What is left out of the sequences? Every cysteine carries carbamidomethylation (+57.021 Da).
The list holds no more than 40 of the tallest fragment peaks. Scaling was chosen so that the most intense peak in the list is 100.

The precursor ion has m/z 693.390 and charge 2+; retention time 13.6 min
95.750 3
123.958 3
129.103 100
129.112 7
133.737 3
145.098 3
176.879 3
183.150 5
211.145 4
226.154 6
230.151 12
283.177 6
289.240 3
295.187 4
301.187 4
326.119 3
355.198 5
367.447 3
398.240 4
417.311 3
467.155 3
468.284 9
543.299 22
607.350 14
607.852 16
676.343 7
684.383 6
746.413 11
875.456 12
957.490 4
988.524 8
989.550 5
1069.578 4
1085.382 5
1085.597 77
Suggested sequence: ATKPLEGSTRPTK
Confidence: 90%
Mods: none; Chemical formula: C59H104N18O20; Calculated monoisotopic mass: 1384.7674 Da; Share of listed intensity explained: 82%; Bond coverage: 5 of 12; Protein: Adipocyte enhancer-binding protein 1 (Aebp1, Q640N1); Order taken from the database: A1-T2, G7-K13
Identified fragments:
129.103,y1-H2O
1085.597,y10
543.299,y10(2+)
607.852,y11(2+) M+1
607.350,y11(2+)
230.151,y2-H2O
875.456,y8
746.413,y7
468.284,int(KPLE)
129.112,imm R
283.177,b3-H2O
226.154,int(KP)
684.383,prec-H2O(2+)
183.150,int(PL-CO)
398.240,b4
211.145,int(PL)
301.187,b3
145.098,a2

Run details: The sample under study is from Mus musculus. Experimental condition: strain: B16F10; material: cells; genotype: stable expression of TurboID-MFN2; extract: streptavidin pull-down of biotinylated proteins. enzyme=trypsin. Instrument: Q Exactive (fragmentation by HCD).